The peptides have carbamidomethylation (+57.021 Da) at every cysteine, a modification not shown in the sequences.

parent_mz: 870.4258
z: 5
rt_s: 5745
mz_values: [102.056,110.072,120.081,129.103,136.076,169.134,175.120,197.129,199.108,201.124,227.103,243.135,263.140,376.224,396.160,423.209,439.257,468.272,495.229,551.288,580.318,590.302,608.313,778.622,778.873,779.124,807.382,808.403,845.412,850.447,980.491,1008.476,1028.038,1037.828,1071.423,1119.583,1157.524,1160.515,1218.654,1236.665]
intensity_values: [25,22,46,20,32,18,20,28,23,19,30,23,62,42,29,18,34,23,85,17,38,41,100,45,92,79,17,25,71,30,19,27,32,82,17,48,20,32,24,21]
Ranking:
- VLTLHGNDISSVPEGSFN[+0.9840]DLTSLSHLALGTNPLHCDCSLR (0.40)
- VLTLHGNDISSVPEGSFNDLTSLSHLALGTNPLHCDCSLR via the M+1 peak (0.15)
- VLTLHGNDISSVPEGSFNDLTSLSHLALGTN[+0.9840]PLHCDCSLR (0.05)
Precursor neutral mass: 4347.093 Da
Assigned peaks (top candidate): y1 at 175.120, y9 at 1157.524, y14++ at 807.382, b8 at 850.447, b12 at 1236.665, b11-H2O at 1119.583, b12-H2O at 1218.654, Imm-E at 102.056, Imm-H at 110.072, Imm-F at 120.081

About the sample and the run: Sample source (organism): Homo sapiens. Recorded for this sample: material: kidney tissue; method: LC-MS/MS, Q Exactive HF. Digestion enzyme: trypsin. Fragmented by HCD.